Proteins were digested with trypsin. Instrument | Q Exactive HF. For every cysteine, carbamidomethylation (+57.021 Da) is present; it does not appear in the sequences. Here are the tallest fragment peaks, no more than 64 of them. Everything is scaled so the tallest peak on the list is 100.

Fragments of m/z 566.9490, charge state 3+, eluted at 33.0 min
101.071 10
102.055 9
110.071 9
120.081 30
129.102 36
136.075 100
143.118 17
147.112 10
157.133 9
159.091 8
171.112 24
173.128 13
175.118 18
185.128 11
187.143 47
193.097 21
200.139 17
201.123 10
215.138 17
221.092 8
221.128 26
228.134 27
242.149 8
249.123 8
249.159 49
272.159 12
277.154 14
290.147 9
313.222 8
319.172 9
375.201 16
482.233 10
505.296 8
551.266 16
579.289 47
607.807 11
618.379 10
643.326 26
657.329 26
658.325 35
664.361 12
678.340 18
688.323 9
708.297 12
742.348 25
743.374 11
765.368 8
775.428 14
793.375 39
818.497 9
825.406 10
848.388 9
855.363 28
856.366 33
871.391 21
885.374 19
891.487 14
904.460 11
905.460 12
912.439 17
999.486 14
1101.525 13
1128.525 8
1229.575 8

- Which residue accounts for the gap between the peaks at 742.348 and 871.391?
  Between the peaks lies a gap of 129.043, matching glutamate (E), for which the residue mass is 129.043.

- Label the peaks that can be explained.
  102.055: immonium E
136.075: immonium Y
143.118: a2
171.112: b2
175.118: y1
200.139: a3
228.134: b3
290.147: y5++
319.172: y3
482.233: y4
579.289: y5
742.348: y6
793.375: y14++
871.391: y7
999.486: y8
1128.525: y9
1229.575: y10

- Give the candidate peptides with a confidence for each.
  LGGLETEKEYPYSGR - near certain

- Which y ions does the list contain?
  y1, y3, y4, y5, y6, y7, y8, y9, y10 and y14.